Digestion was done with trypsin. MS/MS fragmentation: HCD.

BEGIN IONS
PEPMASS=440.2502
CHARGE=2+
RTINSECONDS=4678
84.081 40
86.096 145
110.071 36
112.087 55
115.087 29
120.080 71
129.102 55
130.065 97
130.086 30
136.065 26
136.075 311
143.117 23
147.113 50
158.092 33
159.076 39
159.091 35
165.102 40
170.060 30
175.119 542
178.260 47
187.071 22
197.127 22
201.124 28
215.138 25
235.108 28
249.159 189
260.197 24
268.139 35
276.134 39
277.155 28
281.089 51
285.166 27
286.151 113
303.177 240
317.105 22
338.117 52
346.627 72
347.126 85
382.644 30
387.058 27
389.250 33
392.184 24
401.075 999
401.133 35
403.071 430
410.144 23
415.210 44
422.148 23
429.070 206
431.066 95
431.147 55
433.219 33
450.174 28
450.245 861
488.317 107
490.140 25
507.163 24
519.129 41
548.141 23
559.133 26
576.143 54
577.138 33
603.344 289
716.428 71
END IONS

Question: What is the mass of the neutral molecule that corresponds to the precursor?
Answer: 878.486 Da; that is (m/z − 1.00728) times 2.

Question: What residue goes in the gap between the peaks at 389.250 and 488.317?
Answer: The observed gap, 99.067, agrees with the residue mass of valine (V), 99.068.

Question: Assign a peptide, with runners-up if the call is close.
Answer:
1) YLDVTLR, probability 0.95

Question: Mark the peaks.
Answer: 175.119 y1, 136.075 immonium Y, 603.344 y5, 249.159 a2, 86.096 immonium L/I, 488.317 y4, 716.428 y6, 112.087 immonium R-17, 158.092 y1-17, 389.250 y3, 277.155 b2, 392.184 b3

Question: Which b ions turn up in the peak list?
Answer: b2 and b3.